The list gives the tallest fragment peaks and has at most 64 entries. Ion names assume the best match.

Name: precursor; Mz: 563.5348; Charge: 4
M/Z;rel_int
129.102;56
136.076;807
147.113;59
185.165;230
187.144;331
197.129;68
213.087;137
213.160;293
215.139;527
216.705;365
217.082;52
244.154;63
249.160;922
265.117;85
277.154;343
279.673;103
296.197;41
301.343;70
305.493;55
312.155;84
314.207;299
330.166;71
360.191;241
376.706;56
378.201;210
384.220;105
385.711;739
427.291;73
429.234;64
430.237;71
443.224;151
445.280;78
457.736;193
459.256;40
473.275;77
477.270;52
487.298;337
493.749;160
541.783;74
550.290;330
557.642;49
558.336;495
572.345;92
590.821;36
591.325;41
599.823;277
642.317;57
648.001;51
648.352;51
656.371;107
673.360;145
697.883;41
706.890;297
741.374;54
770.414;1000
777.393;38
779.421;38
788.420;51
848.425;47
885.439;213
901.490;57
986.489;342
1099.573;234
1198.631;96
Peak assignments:
147.113,y_1
648.352,y_6
777.393,y_7
848.425,y_8
384.220,b_7++
457.736,b_8++
305.493,b_8+++
541.783,b_10++
129.102,y_1-H2O
136.076,immonium Y
ID: HRGFLGVM[Oxidation]PAYSAAEDALTTK (90%)
Modified residues: oxidation on M8; Chemical formula: C99H155N27O31S; Precursor error: -0.1 ppm; Bond coverage: 7 of 20; Protein's organism: Mus musculus; Order taken from the database: H1-V7, P9-A10, Y11-A13, D16-T20

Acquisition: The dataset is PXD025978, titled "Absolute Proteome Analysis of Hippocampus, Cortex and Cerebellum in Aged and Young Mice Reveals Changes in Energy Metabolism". Organism: Mus musculus. Conditions of this sample: strain: C57BL/10J; extract: SDS lysate, MED FASP LysC and trypsin digest. Digestion was done with trypsin. Run on Q Exactive HF, fragmented with HCD.